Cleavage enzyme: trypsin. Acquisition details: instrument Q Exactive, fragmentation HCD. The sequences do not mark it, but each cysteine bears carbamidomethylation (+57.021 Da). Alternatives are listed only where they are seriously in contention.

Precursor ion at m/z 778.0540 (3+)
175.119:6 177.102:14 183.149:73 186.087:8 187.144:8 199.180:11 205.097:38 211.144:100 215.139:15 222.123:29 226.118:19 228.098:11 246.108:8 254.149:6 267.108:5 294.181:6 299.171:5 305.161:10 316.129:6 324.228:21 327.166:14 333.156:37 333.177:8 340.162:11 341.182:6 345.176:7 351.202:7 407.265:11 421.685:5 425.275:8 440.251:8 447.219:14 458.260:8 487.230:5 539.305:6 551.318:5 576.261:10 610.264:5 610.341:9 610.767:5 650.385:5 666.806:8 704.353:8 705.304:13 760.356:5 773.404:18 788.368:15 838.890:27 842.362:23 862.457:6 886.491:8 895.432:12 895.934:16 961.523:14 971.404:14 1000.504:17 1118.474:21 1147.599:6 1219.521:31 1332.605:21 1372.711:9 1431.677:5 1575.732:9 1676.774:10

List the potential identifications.
1. FGQPLITGSVLTFEHEENGEK [confident]

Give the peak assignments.
y3 = 333.177, y4 = 447.219, y5 = 576.261, y6 = 705.304, y7 = 842.362, y7 2+ = 421.685, y8 = 971.404, y9 = 1118.474, y10 = 1219.521, y10 2+ = 610.264, y11 = 1332.605, y11 2+ = 666.806, y12 = 1431.677, y14 = 1575.732, y14 2+ = 788.368, y15 = 1676.774, y15 2+ = 838.890, y16 2+ = 895.432, b2 = 205.097, b3 = 333.156, b3-NH3 = 316.129, a2 = 177.102, a3 = 305.161, int PL-CO = 183.149, int GQ = 186.087, int IT-CO = 187.144, int PL = 211.144, int IT = 215.139, int QP = 226.118, int TGS-H2O = 228.098, int TGS = 246.108, int EH = 267.108, int PLI = 324.228, int TGSV = 345.176, int PLIT = 425.275, y10 2+ isotope = 610.767, y16 2+ isotope = 895.934

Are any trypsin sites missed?
Zero missed sites.